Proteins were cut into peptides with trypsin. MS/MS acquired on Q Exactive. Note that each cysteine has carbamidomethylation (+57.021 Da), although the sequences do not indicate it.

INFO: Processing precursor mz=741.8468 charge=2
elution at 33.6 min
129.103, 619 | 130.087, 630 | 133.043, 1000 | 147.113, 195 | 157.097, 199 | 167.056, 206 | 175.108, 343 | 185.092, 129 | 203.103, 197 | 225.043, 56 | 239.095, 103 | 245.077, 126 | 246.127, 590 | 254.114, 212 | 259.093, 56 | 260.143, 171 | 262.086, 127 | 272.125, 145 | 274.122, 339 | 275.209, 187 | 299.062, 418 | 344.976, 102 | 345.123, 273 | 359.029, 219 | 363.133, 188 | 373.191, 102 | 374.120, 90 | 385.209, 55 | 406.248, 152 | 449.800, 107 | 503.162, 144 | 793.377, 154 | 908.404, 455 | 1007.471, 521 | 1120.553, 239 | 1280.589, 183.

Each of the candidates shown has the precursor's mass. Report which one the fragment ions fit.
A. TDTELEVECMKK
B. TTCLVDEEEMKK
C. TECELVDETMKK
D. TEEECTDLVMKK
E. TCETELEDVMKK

B fits best. Looking at matched b and y ions, we get 3 for A, 10 for B, 3 for C, 3 for D and 4 for E.

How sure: 99%
Peaks accounted for:
133.04,imm. C(cam)
130.09,y1-17
129.10,y1-18
246.13,internal-CL-28
1007.47,y8
908.40,y7
175.11,a2
274.12,internal-CL
345.12,b3-18
1120.55,y9
203.10,b2
147.11,y1
363.13,b3
275.21,y2
1280.59,y10
260.14,internal-MK
793.38,y6
406.25,y3
503.16,internal-DEEE
185.09,b2-18
262.09,internal-TC
245.08,internal-DE
373.19,internal-CLV
374.12,internal-DEE
259.09,internal-EE